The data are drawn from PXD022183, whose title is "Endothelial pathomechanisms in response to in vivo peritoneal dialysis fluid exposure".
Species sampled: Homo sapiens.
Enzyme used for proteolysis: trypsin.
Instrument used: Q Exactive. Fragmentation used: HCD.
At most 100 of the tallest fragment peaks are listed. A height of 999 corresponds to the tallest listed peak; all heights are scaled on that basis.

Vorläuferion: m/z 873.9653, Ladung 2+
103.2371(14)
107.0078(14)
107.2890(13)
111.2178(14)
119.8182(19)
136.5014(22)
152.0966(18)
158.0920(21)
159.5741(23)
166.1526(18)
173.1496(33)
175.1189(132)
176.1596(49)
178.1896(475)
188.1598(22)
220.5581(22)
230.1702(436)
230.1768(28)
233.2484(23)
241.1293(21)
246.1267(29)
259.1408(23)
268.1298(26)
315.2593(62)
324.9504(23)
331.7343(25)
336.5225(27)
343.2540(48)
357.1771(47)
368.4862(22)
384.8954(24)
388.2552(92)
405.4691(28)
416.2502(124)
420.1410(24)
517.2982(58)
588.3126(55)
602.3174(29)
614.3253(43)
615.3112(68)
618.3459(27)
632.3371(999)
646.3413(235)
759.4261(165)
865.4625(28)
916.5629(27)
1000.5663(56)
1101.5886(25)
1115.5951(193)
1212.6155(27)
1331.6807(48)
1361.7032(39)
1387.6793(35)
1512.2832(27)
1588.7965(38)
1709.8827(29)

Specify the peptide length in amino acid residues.
Residue count: 13.

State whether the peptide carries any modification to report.
Yes. To report: a TMT 6/10/11-plex tag on the N-terminus.

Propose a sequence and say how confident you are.
[TMT6plex]-WTELLQDPSTATR
Certainty: 99%

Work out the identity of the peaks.
  632.3371 y6
  230.1702 tag ion
  646.3413 b3
  1115.5951 b7
  759.4261 b4
  175.1189 y1
  416.2502 b1
  388.2552 a1
  615.3112 y6-NH3
  517.2982 b2
  1000.5663 b6
  1331.6807 y12
  357.1771 int LQD
  614.3253 y6-H2O
  1212.6155 y11-H2O
  618.3459 a3
  1101.5886 y10
  259.1408 y2-NH3
  158.0920 y1-NH3

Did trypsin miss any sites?
The peptide contains none.

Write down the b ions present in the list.
b1, b2, b3, b4, b6 and b7.